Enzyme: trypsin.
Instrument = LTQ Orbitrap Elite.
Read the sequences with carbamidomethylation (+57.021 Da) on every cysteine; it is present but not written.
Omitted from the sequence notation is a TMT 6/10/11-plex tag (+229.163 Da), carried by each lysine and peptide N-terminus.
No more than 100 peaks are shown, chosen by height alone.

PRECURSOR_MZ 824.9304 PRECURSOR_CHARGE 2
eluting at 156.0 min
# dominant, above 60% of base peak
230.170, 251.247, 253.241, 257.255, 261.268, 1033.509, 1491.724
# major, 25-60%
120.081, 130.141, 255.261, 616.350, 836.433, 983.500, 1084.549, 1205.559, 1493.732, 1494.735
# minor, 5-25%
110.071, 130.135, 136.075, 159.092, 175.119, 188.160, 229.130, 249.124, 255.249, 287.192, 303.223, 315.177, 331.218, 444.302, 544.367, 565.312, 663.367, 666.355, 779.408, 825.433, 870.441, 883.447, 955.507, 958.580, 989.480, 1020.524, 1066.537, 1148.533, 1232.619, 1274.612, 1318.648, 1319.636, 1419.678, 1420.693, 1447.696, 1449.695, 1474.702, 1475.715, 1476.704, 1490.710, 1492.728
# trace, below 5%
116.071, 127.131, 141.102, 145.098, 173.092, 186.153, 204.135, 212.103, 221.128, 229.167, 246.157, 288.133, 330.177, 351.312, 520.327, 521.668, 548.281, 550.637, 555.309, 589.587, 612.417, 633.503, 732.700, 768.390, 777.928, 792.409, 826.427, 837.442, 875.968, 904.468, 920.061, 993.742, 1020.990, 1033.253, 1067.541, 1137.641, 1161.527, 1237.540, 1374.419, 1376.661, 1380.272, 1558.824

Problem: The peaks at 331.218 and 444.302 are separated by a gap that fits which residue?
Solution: It works out to 113.084, which fits leucine or isoleucine (L/I) (residue mass 113.084).

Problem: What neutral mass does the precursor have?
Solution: Multiplying (m/z − 1.00728) by 2 gives a neutral mass of 1647.846 Da.

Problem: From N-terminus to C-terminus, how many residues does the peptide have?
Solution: Its length is 13 residues.

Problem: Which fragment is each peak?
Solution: 120.081: imm. F; 127.131: reporter ion; 130.135: reporter ion; 130.141: reporter ion; 136.075: imm. Y; 175.119: y1; 229.130: y2-NH3; 230.170: cleaved tag; 246.157: y2; 303.223: a1; 330.177: y3-NH3; 331.218: b1; 444.302: b2; 548.281: y5-NH3; 565.312: y5; 616.350: b4; 666.355: y6; 779.408: b5; 836.433: b6; 837.442: b6 M+1; 870.441: y8; 955.507: a7; 983.500: b7; 1033.509: y9; 1066.537: b8-H2O; 1067.541: b8-H2O M+1; 1084.549: b8; 1148.533: y10; 1205.559: y11; 1318.648: y12

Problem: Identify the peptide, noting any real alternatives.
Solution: TLGDYGFTFATAR
Confidence: near certain, 99%

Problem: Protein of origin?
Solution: Elongin-B (MGAL_10B029034, A0A8B6FP56), residues 84 to 96.